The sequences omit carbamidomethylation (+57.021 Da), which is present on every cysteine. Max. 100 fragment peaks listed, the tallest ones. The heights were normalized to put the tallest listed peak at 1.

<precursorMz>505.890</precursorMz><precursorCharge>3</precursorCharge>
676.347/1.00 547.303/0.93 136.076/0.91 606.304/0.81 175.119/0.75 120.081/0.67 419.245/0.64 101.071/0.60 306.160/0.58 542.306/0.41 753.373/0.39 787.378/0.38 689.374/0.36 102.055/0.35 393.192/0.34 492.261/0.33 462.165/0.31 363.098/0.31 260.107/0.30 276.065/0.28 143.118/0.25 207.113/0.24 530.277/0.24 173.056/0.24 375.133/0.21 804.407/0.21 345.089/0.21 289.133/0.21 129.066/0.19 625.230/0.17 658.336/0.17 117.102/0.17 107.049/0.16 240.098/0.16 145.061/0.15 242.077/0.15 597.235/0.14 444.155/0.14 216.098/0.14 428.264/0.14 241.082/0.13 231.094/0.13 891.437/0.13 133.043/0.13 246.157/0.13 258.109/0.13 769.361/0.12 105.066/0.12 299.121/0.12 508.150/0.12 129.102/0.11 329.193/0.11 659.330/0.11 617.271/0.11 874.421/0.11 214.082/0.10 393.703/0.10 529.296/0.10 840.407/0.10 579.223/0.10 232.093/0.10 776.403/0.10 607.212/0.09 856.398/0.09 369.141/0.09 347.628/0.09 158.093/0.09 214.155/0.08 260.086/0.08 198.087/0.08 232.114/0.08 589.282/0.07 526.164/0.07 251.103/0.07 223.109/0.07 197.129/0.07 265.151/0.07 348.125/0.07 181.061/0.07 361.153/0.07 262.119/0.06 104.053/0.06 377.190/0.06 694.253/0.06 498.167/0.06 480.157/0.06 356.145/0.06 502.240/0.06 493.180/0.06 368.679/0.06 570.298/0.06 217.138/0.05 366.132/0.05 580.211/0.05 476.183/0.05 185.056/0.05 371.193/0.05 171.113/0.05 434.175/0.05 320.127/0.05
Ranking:
- VCDSYSQEQIMR (99%)
Elemental formula: C61H98N18O23S2; Calculated monoisotopic mass: 1514.6494 Da; Intensity explained: 55%; Bonds covered: 10 of 11; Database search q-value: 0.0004; Source protein: Protein DIA2 (DIA2, Q08496); Location: 44-55; Protein's organism: Saccharomyces cerevisiae
Ions assigned:
- 101.071: immonium Q
- 102.055: immonium E
- 104.053: immonium M
- 133.043: immonium C(cam)
- 136.076: immonium Y
- 158.093: y1-NH3
- 175.119: y1
- 198.087: internal SQ-H2O
- 216.098: internal SQ
- 223.109: internal SY-CO
- 232.114: a2
- 240.098: internal QE-H2O
- 251.103: internal SY
- 258.109: internal QE
- 260.107: b2
- 276.065: internal CD
- 289.133: y2-NH3
- 306.160: y2
- 345.089: internal CDS-H2O
- 363.098: internal CDS
- 366.132: internal DSY
- 371.193: internal EQI
- 375.133: b3
- 393.703: y6-H2O++
- 419.245: y3
- 444.155: b4-H2O
- 462.165: b4
- 526.164: internal CDSY
- 529.296: y4-H2O
- 530.277: y4-NH3
- 547.303: y4
- 597.235: a5
- 625.230: b5
- 658.336: y5-H2O
- 676.347: y5
- 694.253: b6-H2O
- 787.378: y6-NH3
- 804.407: y6
- 891.437: y7
Apparently also in the isolation window: DGSFNVM(+15.99)AR, charge 2, m/z 506.73; its peaks: b2 173.056, y2 246.157, b3 260.086, y3 393.192, y4 492.261, y5 606.304, y6 753.373, y7 840.407

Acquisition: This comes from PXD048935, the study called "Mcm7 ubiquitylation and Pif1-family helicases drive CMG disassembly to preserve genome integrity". Source organism: Saccharomyces cerevisiae. The study asks which proteins partner with the F-box protein Dia2 of the SCF-Dia2 ubiquitin ligase in budding yeast, and which partners depend on the Dia2 TPR domain. Protein A-tagged Dia2 or Dia2∆TPR was immunoprecipitated from S-phase cell extracts. Controls were TAP tag alone and TAP-tagged Sld5 of the CMG helicase. The sample: strain: W303 background; material: cell extract immunoprecipitate; time: mid S-phase; extract: IgG immunoprecipitation, gel lane cut into 40 slices. Digestion was done with trypsin. The instrument was Orbitrap Exploris 480.